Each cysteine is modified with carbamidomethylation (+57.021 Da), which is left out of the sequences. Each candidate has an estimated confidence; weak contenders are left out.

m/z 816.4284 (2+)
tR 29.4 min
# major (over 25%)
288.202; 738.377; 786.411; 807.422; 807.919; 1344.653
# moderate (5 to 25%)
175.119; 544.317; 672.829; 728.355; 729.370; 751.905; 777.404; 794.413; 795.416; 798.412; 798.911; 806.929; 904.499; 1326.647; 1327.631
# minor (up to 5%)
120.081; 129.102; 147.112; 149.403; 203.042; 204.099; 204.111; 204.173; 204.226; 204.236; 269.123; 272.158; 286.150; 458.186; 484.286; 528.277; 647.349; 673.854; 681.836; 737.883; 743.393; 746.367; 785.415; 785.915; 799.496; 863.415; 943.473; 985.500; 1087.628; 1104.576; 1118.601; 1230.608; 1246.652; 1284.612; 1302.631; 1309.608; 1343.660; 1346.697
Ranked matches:
1. ERLEAQ[+0.9840]TRPFDIR [98%]
Modifications: deamidation on Q6; Mass error: -0.3 ppm; Share of listed intensity explained: 66%; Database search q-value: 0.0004; Measured neutral mass: 1630.842 Da; Order not shown by the fragments: L3-E4, A5-Q6, T7-R8, P9-D11
Interpreted peaks: y1 = 175.119 | y2 = 288.202 | y5 = 647.349 | y7 = 904.499 | y9 = 1104.576 | y11 = 1346.697 | y11++ = 673.854 | y12++ = 751.905 | b2 = 286.150 | b4 = 528.277 | b6 = 728.355 | b8 = 985.500 | b11 = 1344.653 | b11++ = 672.829 | b12++ = 729.370 | y12-NH3++ = 743.393 | b2-NH3 = 269.123 | b11-H2O = 1326.647 | b11-NH3 = 1327.631 | precursor-H2O++ = 807.422 | precursor-NH3++ = 807.919 | Imm-F = 120.081

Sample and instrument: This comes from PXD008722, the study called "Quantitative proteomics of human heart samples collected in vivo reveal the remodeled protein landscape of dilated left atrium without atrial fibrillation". The sample comes from Homo sapiens. Sample conditions: material: right atrium biopsy; clinical group: mitral valve regurgitation; fraction: 9. The digesting enzyme was trypsin. Mass spectrometer Q Exactive, fragmentation HCD.